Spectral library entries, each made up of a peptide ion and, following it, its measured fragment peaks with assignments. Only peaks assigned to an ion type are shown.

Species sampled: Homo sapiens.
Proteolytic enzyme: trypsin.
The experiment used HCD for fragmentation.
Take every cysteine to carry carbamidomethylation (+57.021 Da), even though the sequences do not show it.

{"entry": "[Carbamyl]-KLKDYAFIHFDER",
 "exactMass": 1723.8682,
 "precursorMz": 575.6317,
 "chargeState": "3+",
 "ions": [[120.081, 26, "immonium F"], [136.076, 26, "immonium Y"], [175.119, 31, "y1"], [242.186, 4, "int. LK"], [251.102, 9, "int. DY-CO"], [251.149, 3, "int. IH"], [257.139, 7, "int. HF-CO"], [279.097, 3, "int. DY"], [285.134, 3, "int. HF"], [304.161, 100, "y2"], [350.135, 4, "int. DYA"], [352.161, 35, "y5 2+"], [400.160, 8, "int. HFD"], [408.704, 4, "y6 2+"], [419.187, 14, "y3"], [517.750, 3, "y8 2+"], [566.256, 42, "y4"], [569.951, 3, "precursor-NH3 3+"], [599.287, 3, "y9 2+"], [656.797, 4, "y10 2+"], [691.377, 4, "b5"], [703.313, 69, "y5"], [720.849, 16, "y11 2+"], [762.408, 10, "b6"], [777.386, 8, "y12 2+"], [798.381, 7, "y6-H2O"], [816.398, 24, "y6"], [909.480, 10, "b7"], [963.465, 16, "y7"], [1005.544, 3, "b8-NH3"], [1034.503, 8, "y8"], [1312.592, 4, "y10"]]}
ID confidence: 99%

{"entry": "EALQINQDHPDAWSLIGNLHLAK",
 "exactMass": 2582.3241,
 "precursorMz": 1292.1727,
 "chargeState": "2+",
 "ions": [[223.156, 7, "int. LH-CO"], [242.149, 13, "int. LQ"], [251.149, 15, "int. LH"], [424.218, 13, "b4-H2O"], [442.228, 37, "b4"], [468.293, 44, "y4"], [555.312, 8, "b5"], [581.375, 17, "y5"], [652.322, 10, "b6-NH3"], [752.441, 50, "y7"], [865.517, 12, "y8"], [1015.001, 12, "y18 2+"], [1049.499, 65, "b9"], [1065.657, 10, "y10"], [1127.053, 50, "b20 2+"], [1183.590, 42, "b21 2+"], [1219.115, 30, "b22 2+"], [1283.164, 100, "precursor-H2O 2+"], [1322.755, 31, "y12"], [1332.621, 16, "b12"], [1518.707, 11, "b13"], [1534.835, 82, "y14"], [1535.838, 87, "y14 M+1"], [1671.900, 40, "y15"], [1718.787, 12, "b15"], [1831.899, 35, "b16"], [2116.039, 28, "b19"]]}
ID confidence: 99%